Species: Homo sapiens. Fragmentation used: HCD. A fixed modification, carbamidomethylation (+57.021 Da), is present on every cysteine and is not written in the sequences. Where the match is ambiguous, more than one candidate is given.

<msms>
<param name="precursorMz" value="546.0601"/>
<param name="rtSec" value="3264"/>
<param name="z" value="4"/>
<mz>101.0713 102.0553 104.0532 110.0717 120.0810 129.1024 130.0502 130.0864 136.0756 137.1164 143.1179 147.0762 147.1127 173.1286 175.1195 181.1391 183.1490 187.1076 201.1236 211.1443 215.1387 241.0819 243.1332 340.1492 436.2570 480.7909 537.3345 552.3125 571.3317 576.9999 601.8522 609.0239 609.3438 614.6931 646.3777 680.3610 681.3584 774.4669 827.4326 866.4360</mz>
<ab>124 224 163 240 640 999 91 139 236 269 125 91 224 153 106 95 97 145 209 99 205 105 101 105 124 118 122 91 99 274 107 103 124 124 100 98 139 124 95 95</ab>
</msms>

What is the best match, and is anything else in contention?
(-17.03)-QEVIRQELELSVKKELEK
Chance of being right: 99%

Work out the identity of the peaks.
101.0713 imm(Q); 102.0553 imm(E); 129.1024 y1-18; 130.0864 y1-17; 147.1127 y1; 241.0819 b2; 340.1492 b3; 480.7909 y8^2; 537.3345 y9^2; 576.9999 y14^3; 601.8522 y10^2; 614.6931 y15^3; 646.3777 y5; 774.4669 y6; 866.4360 b7